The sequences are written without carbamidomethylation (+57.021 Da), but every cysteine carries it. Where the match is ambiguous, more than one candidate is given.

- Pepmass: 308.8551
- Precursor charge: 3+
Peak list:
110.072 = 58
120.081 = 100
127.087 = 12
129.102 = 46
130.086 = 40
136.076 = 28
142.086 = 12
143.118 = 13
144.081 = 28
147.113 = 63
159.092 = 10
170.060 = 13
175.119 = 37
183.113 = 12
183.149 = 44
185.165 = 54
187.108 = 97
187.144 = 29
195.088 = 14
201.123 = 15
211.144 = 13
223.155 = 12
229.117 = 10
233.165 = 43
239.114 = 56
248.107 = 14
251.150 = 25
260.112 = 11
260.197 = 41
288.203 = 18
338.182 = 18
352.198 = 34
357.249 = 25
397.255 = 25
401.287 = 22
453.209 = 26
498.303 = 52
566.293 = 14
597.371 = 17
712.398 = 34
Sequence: VIDVTHLK
Confidence: almost certain
Alternatives: -
PTMs: none
Elemental formula: C42H73N11O12
Monoisotopic mass: 923.5440 Da
Mass error: -0.6 ppm
Share of listed intensity explained: 41%
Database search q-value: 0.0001
Protein match: Ribosomal L1 domain-containing protein 1 (NCU11321, A7UWT0)
Protein positions: 127-134
Precursor neutral mass: 923.543 Da
Residues the ladder does not order: V1-I2
Fragment matches:
  110.07 immonium H
  129.10 y1-H2O
  130.09 y1-NH3
  147.11 y1
  185.17 a2
  260.20 y2
  338.18 int VTH
  352.20 int THL
  397.26 y3
  453.21 int DVTH
  498.30 y4
  597.37 y5
  712.40 y6

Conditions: Source organism: Neurospora crassa. Recorded for this sample: strain: FGSC 2489; genotype: wild type; medium: Vogel's salts, pre-grown on 2% sucrose; treatment: glucomannodextrins; dose: 2 mM; time: 2 minute. The enzyme used for digestion was trypsin. Source instrument: Q Exactive.